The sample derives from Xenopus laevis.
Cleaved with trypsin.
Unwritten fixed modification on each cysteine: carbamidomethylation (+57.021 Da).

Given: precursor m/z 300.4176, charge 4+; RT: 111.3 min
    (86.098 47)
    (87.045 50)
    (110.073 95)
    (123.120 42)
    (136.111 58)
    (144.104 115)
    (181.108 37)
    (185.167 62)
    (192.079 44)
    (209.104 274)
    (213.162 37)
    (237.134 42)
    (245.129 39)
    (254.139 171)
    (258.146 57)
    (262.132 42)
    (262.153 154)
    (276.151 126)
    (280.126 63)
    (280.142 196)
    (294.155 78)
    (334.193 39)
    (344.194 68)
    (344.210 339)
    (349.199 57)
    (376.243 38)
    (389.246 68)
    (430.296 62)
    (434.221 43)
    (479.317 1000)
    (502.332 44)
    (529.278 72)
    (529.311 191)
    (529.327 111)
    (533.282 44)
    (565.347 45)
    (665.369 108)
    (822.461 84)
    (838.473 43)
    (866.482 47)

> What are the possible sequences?
AHAPGVHPVASR (99%)

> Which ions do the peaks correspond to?
262.153: y2, 529.311: y5, 822.461: y8, 209.104: b2, 280.142: b3, 434.221: b5, 533.282: b6, 245.129: y2-NH3, 262.132: b3-H2O, 258.146: b6-H2O++, 181.108: a2, 294.155: internal-GVH, 334.193: internal-VHP, 110.073: immonium H

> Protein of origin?
Uridine 5'-monophosphate synthase (umps.L, Q640C3), residues 219 to 230.